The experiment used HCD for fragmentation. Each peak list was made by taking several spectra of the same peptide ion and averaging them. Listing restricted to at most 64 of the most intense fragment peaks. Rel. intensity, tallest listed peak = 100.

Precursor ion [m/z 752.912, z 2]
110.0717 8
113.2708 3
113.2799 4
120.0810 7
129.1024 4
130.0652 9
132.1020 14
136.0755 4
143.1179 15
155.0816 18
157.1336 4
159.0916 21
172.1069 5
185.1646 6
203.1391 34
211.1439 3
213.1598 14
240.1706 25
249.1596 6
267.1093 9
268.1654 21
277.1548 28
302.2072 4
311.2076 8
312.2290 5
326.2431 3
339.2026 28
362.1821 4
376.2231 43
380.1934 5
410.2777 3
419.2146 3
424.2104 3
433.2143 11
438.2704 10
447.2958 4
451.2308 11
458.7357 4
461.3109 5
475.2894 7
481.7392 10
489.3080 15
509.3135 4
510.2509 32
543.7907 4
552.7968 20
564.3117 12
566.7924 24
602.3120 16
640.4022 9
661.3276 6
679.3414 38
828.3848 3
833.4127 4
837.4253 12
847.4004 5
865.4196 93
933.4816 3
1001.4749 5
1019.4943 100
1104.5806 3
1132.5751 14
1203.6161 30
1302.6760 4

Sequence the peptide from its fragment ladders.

The 2+ precursor at m/z 752.912 corresponds to a neutral mass of 1503.809 Da.

Start at 19.018 (water plus a proton) and follow the y series from the C-terminus:
y1 132.1020: +113.0842 = L/I
y2 203.1391: +71.0371 = A
y3 302.2072: +99.0681 = V
y(n) 640.4022: +338.1950 = a gap, left open
Delta (MH+ - last y): 864.41 = a gap, left open

From a start of one proton (1.007), the b ions read from the N-terminal end:
b2 267.1093: +266.1020 = perhaps E + H (order unknown)
b3 380.1934: +113.0841 = L/I
b4 451.2308: +71.0374 = A
b5 564.3117: +113.0809 = L/I
b6 679.3414: +115.0297 = D
b7 865.4196: +186.0782 = W
b9 1019.4943: +154.0747 = perhaps G + P (order unknown)
b10 1132.5751: +113.0808 = L/I
b11 1203.6161: +71.0410 = A
b12 1302.6760: +99.0599 = V
Mass difference, last b ion to MH+ minus H2O: 184.13 = perhaps A + L/I (order unknown)

Putting the steps together: (266.1020 Da)LALDW(154.0747 Da)LAVAL. This is not a full sequence. L stands for leucine or isoleucine, which have the same mass.

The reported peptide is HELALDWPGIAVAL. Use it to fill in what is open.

266.1020 Da is HE, whose residues add up to 266.102.
154.0747 Da is PG, whose residues add up to 154.074.
The peptide's calculated mass is 1503.809 Da.

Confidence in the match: 99%
Peaks accounted for:
1019.4943	b9
865.4196	b7
679.3414	b6
203.1391	y2
510.2509	b9^2
1203.6161	b11
339.2026	int(PGIA)
566.7924	b10^2
268.1654	int(PGI)
159.0916	imm. W
155.0816	int(PG)
602.3120	b11^2
1132.5751	b10
132.1020	y1
564.3117	b5
837.4253	a7
433.2143	b7^2
451.2308	b4
481.7392	b8^2
438.2704	int(PGIAV)
267.1093	b2
640.4022	y7
110.0717	imm. H
661.3276	b6-H2O
380.1934	b3
1001.4749	b9-H2O
509.3135	int(PGIAVA)
362.1821	b3-H2O
302.2072	y3
1302.6760	b12
1104.5806	a10
424.2104	b7-H2O^2